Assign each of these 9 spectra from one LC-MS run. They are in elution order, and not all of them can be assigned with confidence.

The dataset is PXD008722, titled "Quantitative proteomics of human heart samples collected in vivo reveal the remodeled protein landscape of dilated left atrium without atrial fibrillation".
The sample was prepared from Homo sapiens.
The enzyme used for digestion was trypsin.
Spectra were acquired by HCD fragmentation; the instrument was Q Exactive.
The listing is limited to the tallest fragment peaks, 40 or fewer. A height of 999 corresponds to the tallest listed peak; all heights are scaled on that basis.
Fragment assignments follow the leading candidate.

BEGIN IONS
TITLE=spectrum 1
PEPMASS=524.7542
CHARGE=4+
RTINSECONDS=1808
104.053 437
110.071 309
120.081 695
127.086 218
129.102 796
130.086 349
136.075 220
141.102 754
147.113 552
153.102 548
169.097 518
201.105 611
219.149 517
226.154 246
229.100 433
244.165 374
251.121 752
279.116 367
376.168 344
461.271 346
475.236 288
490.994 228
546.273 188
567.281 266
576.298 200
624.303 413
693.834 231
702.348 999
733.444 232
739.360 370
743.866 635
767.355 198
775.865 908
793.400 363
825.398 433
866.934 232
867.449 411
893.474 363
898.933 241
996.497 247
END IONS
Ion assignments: y(1) at 147.113, y(4) at 461.271, y(5) at 576.298, y(6) at 739.360, y(7) at 867.449, y(8) at 996.497, y(9)(2+) at 567.281, y(10)(2+) at 624.303, y(12)(2+) at 702.348, y(13)(2+) at 775.865, y(14)(2+) at 825.398, y(15)(2+) at 898.933, b(2) at 169.097, b(5) at 546.273, y(1)-H2O at 129.102, y(1)-NH3 at 130.086, y(12)-NH3(2+) at 693.834, y(13)-CH4SO(2+) at 743.866, y(13)-NH3(2+) at 767.355, y(14)-CH4SO(2+) at 793.400, y(15)-CH4SO(2+) at 866.934, a(2) at 141.102, int. PM-CO at 201.105, int. PM at 229.100, int. MF-CO at 251.121, int. MF at 279.116, int. PMF at 376.168, int. PMFV at 475.236, imm(M) at 104.053, imm(H) at 110.071, imm(F) at 120.081, imm(Y) at 136.075
Proposed sequence: APMFVM(+15.99)GVNHEKYDNSLK
Confidence: 0.99
Lower-ranked matches: n/a
Molecular formula: C92H142N24O28S2 | Matched intensity: 84% | Cleavages seen: 13 of 17 | Taxon: Homo sapiens | Observed mass: 2094.988 Da

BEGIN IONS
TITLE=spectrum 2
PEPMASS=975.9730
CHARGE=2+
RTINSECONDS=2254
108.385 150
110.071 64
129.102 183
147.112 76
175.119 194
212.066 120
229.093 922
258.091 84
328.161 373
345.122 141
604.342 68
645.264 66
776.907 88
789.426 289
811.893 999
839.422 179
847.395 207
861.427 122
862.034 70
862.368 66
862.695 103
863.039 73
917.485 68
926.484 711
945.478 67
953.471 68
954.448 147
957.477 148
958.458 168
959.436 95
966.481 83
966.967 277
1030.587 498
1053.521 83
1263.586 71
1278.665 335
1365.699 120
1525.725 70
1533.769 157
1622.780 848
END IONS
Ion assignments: y(1) at 175.119, y(7) at 839.422, y(8) at 954.448, y(9) at 1053.521, y(11) at 1278.665, y(12) at 1365.699, y(13) at 1525.725, y(14) at 1622.780, y(14)(2+) at 811.893, y(15)(2+) at 861.427, b(2) at 229.093, b(3) at 328.161, b(2)-NH3 at 212.066, int. PC(+57.02) at 258.091, int. PC(+57.02)S at 345.122
Proposed sequence: NNVPC(+57.02)SPKVDFTLSSER with an M+1 precursor
Confidence: 0.99
Lower-ranked matches: n/a
Molecular formula: C82H132N24O29S | Matched intensity: 55% | Cleavages seen: 9 of 16 | Observed mass: 1949.931 Da (M+1 peak)

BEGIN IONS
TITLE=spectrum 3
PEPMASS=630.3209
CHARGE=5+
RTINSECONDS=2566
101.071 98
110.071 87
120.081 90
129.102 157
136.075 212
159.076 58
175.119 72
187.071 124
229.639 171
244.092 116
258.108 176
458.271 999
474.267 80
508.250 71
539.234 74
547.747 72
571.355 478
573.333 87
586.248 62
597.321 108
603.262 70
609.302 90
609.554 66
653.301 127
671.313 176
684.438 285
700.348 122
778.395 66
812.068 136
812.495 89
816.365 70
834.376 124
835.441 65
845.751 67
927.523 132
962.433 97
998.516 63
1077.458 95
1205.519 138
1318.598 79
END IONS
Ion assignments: y(1) at 175.119, y(4) at 586.248, y(8) at 998.516, y(20)(3+) at 812.068, y(21)(3+) at 845.751, b(2) at 187.071, b(3) at 258.108, a(2) at 159.076, imm(Q) at 101.071, imm(H) at 110.071
Proposed sequence: GEALLQTPDC(+57.02)EIKEEGKIHSLVLHNC(+57.02)R with an M+1 precursor
Confidence: 0.90
Lower-ranked matches: n/a
Molecular formula: C133H220N40O44S2 | Matched intensity: 17% | Cleavages seen: 7 of 26 | Taxon: Homo sapiens | Observed mass: 3146.568 Da (M+1 peak)

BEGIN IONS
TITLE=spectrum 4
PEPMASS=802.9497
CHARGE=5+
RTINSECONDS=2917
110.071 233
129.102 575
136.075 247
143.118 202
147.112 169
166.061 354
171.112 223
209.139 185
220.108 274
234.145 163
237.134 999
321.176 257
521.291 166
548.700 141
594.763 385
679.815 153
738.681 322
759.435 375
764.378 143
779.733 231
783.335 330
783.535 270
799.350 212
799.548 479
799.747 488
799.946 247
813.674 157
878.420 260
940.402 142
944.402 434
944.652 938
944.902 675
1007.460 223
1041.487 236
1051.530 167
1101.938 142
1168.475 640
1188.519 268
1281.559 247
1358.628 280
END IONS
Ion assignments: y(1) at 147.112, y(2) at 234.145, y(3) at 321.176, y(5) at 521.291, y(7) at 764.378, y(10) at 1168.475, y(11) at 1281.559, y(19)(3+) at 738.681, b(2) at 237.134, b(9)(2+) at 548.700, b(21)(3+) at 813.674, y(1)-H2O at 129.102, y(18)-NH3(2+) at 1041.487, a(2) at 209.139, precursor-H2O(5+) at 799.350, precursor-NH3(5+) at 799.548, imm(H) at 110.071, imm(Y) at 136.075, precursor-NH3(5+) iso1 at 799.747, precursor-NH3(5+) iso2 at 799.946
Proposed sequence: VHTEC(+57.02)C(+57.02)HGDLLEC(+57.02)ADDRADLAKYIC(+57.02)EN(+0.98)QDSISSK
Confidence: 0.65
Lower-ranked matches: n/a
Observed mass: 4009.712 Da

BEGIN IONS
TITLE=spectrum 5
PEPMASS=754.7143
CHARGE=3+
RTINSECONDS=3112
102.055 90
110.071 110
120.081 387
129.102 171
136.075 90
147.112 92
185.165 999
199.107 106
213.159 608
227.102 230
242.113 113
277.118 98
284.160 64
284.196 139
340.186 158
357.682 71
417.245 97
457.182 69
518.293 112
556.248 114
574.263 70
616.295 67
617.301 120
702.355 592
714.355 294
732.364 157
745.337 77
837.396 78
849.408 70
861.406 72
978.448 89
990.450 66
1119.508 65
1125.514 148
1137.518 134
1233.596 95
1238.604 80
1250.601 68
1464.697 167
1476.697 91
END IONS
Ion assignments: y(1) at 147.112, y(4) at 417.245, y(6) at 732.364, y(7) at 861.406, y(8) at 990.450, y(9) at 1137.518, y(10) at 1250.601, y(12) at 1476.697, b(2) at 213.159, b(3) at 284.196, y(1)-H2O at 129.102, y(6)-H2O at 714.355, y(6)-H2O(2+) at 357.682, y(9)-H2O at 1119.508, a(2) at 185.165, int. PE-CO at 199.107, int. PE at 227.102, int. FE at 277.118, int. PEL at 340.186, int. PELFE at 616.295, int. PELFEE at 745.337, imm(E) at 102.055, imm(F) at 120.081
Proposed sequence: IVASTLSNPELFEEWT(+27.99)GNVK
Confidence: 0.55
Lower-ranked matches: n/a
Observed mass: 2261.121 Da

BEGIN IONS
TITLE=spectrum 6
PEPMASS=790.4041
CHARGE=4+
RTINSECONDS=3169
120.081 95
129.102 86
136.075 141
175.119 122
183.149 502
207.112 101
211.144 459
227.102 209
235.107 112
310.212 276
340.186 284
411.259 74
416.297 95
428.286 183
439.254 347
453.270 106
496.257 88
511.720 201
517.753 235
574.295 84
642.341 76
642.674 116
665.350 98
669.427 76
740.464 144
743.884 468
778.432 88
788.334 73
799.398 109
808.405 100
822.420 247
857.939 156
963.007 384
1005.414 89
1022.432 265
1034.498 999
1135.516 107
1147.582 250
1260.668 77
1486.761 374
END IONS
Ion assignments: y(1) at 175.119, y(3) at 416.297, y(7) at 822.420, y(9) at 1034.498, y(9)(2+) at 517.753, y(10) at 1147.582, y(10)(2+) at 574.295, y(11) at 1260.668, y(13) at 1486.761, y(13)(2+) at 743.884, y(13)(3+) at 496.257, y(14)(2+) at 808.405, y(15)(2+) at 857.939, y(17)(2+) at 963.007, y(17)(3+) at 642.341, b(2) at 235.107, b(9) at 1022.432, b(10) at 1135.516, y(14)-H2O(2+) at 799.398, b(9)-NH3 at 1005.414, a(2) at 207.112, int. PI-CO at 183.149, int. PI at 211.144, int. EP at 227.102, int. IVP at 310.212, int. PEI at 340.186, int. PIVE at 439.254, int. PEIL at 453.270, int. PIVEPE at 665.350, imm(Y) at 136.075, y(17)(3+) iso1 at 642.674
Proposed sequence: YASIC(+57.02)QQNGIVPIVEPEILPDGD(-18.01)HDLKR
Confidence: 0.20
Lower-ranked matches: YASIC(+57.02)QQNGIVPIVEPEILPDGDHD(-18.01)LKR [0.20]
The peaks do not settle the modification site.
Observed mass: 3157.587 Da

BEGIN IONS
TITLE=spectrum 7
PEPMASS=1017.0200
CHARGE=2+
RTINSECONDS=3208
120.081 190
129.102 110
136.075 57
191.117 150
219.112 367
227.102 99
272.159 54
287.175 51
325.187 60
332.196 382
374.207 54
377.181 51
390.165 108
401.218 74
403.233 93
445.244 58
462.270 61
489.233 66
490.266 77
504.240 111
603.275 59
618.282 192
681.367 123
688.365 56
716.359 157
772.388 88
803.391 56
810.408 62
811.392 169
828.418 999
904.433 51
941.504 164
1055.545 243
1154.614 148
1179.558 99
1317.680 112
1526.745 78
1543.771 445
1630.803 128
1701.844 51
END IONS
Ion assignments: y(5) at 504.240, y(6) at 618.282, y(8) at 828.418, y(9) at 941.504, y(10) at 1055.545, y(11) at 1154.614, y(12) at 1317.680, y(14) at 1543.771, y(14)(2+) at 772.388, y(15) at 1630.803, b(2) at 219.112, b(3) at 332.196, b(4) at 403.233, b(5) at 490.266, b(7) at 716.359, b(16) at 1701.844, y(8)-NH3 at 811.392, y(14)-NH3 at 1526.745, a(2) at 191.117, a(5) at 462.270, a(7) at 688.365, int. PE at 227.102, int. LAS at 272.159, int. NLP at 325.187, int. YVN at 377.181, int. PEY at 390.165, int. PEYV at 489.233, int. PEYVN at 603.275, imm(F) at 120.081, imm(Y) at 136.075
Proposed sequence: AFLASPEYVNLPINGN(+0.98)GKQ
Confidence: 0.60
Lower-ranked matches: AFLASPEYVNLPINGNGKQ(+0.98) [0.35]
The peaks do not settle the modification site.
Taxon: Homo sapiens | Observed mass: 2032.025 Da

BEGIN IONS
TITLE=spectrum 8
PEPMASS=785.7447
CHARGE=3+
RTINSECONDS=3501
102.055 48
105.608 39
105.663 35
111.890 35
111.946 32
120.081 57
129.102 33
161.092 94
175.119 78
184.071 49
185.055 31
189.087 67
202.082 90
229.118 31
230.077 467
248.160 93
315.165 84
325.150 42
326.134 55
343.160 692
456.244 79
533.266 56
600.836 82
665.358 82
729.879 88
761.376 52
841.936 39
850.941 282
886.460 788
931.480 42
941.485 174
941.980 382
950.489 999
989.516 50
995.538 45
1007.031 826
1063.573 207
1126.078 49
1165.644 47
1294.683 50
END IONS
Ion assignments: y(1) at 175.119, y(4) at 533.266, y(6) at 761.376, y(8) at 931.480, y(10)(2+) at 600.836, y(11)(2+) at 665.358, y(12)(2+) at 729.879, y(14)(2+) at 850.941, y(15)(2+) at 886.460, y(16)(2+) at 950.489, y(17)(2+) at 1007.031, y(18)(2+) at 1063.573, b(2) at 230.077, b(3) at 343.160, b(4) at 456.244, y(14)-H2O(2+) at 841.936, y(16)-H2O(2+) at 941.485, y(16)-NH3(2+) at 941.980, b(3)-H2O at 325.150, b(3)-NH3 at 326.134, a(2) at 202.082, a(3) at 315.165, int. VE at 229.118, imm(E) at 102.055
Proposed sequence: N(+0.98)NLLQAELEELRAVVEQTER
Confidence: 0.50
Lower-ranked matches: NN(+0.98)LLQAELEELRAVVEQTER [0.50]
The peaks do not settle the modification site.
Observed mass: 2354.212 Da

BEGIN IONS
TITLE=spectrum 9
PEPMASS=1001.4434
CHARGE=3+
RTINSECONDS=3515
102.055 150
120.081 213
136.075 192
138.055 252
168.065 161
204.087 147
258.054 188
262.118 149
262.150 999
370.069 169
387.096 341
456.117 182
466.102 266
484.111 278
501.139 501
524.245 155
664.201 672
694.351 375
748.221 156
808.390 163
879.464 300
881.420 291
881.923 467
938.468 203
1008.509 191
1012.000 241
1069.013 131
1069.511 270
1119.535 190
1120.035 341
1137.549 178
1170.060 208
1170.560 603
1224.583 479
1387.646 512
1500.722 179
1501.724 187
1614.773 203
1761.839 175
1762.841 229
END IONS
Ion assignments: y(2) at 262.150, y(4) at 524.245, y(6) at 694.351, y(8) at 879.464, y(9) at 1008.509, y(10) at 1137.549, y(11) at 1224.583, y(12) at 1387.646, y(13) at 1500.722, y(14) at 1614.773, y(15) at 1761.839, y(15)(2+) at 881.420, y(18)(2+) at 1069.013, y(19)(2+) at 1119.535, y(20)(2+) at 1170.060, b(2) at 258.054, b(3) at 387.096, b(4) at 501.139, b(5) at 664.201, b(3)-NH3 at 370.069, b(4)-NH3 at 484.111, b(6)-NH3 at 748.221, int. FN at 262.118, imm(E) at 102.055, imm(F) at 120.081, imm(Y) at 136.075, y(15)(2+) iso1 at 881.923, y(18)(2+) iso1 at 1069.511, y(19)(2+) iso1 at 1120.035, y(13) iso1 at 1501.724, y(15) iso1 at 1762.841
Proposed sequence: C(+57.02)N(-17.03)ENYTTDFIFNLYSEEGKGIFDSR
Confidence: 0.75
Lower-ranked matches: n/a
Observed mass: 3001.308 Da